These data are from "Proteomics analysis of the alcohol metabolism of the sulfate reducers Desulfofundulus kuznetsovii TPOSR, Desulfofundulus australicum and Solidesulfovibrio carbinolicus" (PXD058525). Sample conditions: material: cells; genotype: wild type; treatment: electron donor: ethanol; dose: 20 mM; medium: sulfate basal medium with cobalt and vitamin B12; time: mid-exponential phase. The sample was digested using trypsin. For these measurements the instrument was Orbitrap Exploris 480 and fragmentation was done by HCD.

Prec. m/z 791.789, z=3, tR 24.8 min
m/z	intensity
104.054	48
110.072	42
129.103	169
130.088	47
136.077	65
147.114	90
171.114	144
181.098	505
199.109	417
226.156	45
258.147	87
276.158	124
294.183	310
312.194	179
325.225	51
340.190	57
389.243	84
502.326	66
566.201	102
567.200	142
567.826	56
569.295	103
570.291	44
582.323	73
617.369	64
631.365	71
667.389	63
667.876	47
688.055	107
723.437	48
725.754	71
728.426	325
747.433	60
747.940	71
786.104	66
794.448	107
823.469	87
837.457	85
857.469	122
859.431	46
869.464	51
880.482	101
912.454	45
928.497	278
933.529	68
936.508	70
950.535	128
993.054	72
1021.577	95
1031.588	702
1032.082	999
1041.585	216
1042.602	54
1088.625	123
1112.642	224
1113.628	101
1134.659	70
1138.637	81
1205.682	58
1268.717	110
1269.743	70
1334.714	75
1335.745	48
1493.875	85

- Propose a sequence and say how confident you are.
  PTIPVKDEPKGVALAEPELIEK
ID confidence: 0.99

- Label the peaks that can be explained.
  129.103 → y1-H2O
130.088 → y1-NH3
147.114 → y1
171.114 → a2
181.098 → b2-H2O
199.109 → b2
226.156 → internal-PK
258.147 → y2-H2O
276.158 → y2
294.183 → b3-H2O
312.194 → b3
325.225 → internal-PVK
340.190 → internal-PEL
389.243 → y3
502.326 → y4
569.295 → internal-PVKDE
631.365 → y5
688.055 → y19^3
723.437 → b14^2
725.754 → y20^3
728.426 → y6
747.433 → y14^2
747.940 → y14^2 13C
786.104 → p-NH3^3
823.469 → b16^2
857.469 → y7
869.464 → y16^2
880.482 → b8
928.497 → y8
933.529 → y17^2
936.508 → b18^2
993.054 → b19^2
1031.588 → y19^2
1032.082 → y19^2 13C
1041.585 → y9
1088.625 → b10-NH3
1112.642 → y10
1138.637 → y21^2
1268.717 → y12
1493.875 → y14